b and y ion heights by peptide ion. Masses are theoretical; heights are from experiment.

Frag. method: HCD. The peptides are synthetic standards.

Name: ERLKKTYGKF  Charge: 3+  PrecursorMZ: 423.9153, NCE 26
> peak 166.086 36 y1
> peak 286.151 3 b2
> peak 294.181 4 y2
> peak 308.160 3 y5^2
> peak 328.216 72 b5^2
> peak 351.203 12 y3
> peak 372.208 14 y6^2
> peak 378.740 13 b6^2
> peak 399.235 3 b3
> peak 460.272 6 b7^2
> peak 488.782 9 b8^2
> peak 514.266 20 y4
> peak 527.330 39 b4
> peak 552.830 100 b9^2
> peak 615.314 33 y5
> peak 655.425 10 b5
> peak 743.409 4 y6
> peak 919.536 1 b7
> peak 976.557 3 b8

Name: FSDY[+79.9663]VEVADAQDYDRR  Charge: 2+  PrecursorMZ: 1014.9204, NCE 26
> peak 175.119 19 y1
> peak 331.220 82 y2
> peak 593.164 14 b4
> peak 604.786 42 y10^2
> peak 609.310 52 y4
> peak 669.308 43 y11^2
> peak 692.233 16 b5
> peak 718.842 20 y12^2
> peak 821.275 41 b6
> peak 840.357 100 y13^2
> peak 897.870 17 y14^2
> peak 920.344 35 b7
> peak 923.433 90 y7
> peak 941.386 16 y15^2
> peak 1038.460 33 y8
> peak 1106.408 42 b9
> peak 1109.497 35 y9

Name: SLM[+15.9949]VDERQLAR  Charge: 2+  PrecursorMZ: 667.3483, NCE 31
> peak 175.119 38 y1
> peak 201.123 6 b2
> peak 322.204 19 y5^2
> peak 386.725 100 y6^2
> peak 493.773 6 y8^2
> peak 1159.578 12 b10

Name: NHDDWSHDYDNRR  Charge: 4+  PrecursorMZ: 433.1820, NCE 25
> peak 175.119 3 y1
> peak 223.135 100 y3^2
> peak 252.109 10 b2
> peak 325.818 6 y7^3
> peak 354.829 4 y8^3
> peak 362.180 9 y5^2
> peak 367.136 2 b3
> peak 416.855 11 y9^3
> peak 419.694 16 y6^2
> peak 446.670 2 b7^2
> peak 455.197 3 y10^3
> peak 482.163 9 b4
> peak 488.223 22 y7^2
> peak 493.540 18 y11^3
> peak 504.184 4 b8^2
> peak 531.739 16 y8^2
> peak 539.226 6 y12^3
> peak 624.779 3 y9^2
> peak 643.229 25 b10^2
> peak 668.242 2 b5
> peak 755.274 2 b6